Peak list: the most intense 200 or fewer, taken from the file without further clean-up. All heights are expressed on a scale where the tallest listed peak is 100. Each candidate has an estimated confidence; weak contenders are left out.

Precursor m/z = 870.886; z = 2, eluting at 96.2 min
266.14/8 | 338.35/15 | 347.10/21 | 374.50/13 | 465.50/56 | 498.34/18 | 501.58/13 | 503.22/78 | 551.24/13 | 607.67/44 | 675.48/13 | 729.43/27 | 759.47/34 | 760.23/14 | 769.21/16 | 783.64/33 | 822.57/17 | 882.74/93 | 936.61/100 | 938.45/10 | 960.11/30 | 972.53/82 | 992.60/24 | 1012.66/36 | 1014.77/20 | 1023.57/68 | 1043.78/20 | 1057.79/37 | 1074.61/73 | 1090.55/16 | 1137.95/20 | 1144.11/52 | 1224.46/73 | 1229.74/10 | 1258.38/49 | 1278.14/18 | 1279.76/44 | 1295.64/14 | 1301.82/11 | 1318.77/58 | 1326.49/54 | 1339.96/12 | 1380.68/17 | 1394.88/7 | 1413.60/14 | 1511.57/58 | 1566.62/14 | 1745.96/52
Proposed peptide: [Formyl]-GEC[Carbamidomethyl]QAEGVLFFQGDR
Probability: 0.40
Also possible: anything else - 0.60
Observed mass: 1739.757 Da
Explained peaks: 769.21 y6, 882.74 y7, 503.22 b4, 972.53 b9, 1394.88 b12, 1566.62 b14, 347.10 y3 or a3

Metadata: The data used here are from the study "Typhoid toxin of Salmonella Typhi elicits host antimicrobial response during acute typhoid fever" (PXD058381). Sample source (organism): Homo sapiens. Recorded for this sample: material: blood plasma, immunodepleted of 14 abundant proteins. Proteolytic enzyme: trypsin. The mass spectrometer used was LTQ Orbitrap Elite, with CID as the fragmentation method. Fragment masses are of low resolution, good to about 0.5 m/z.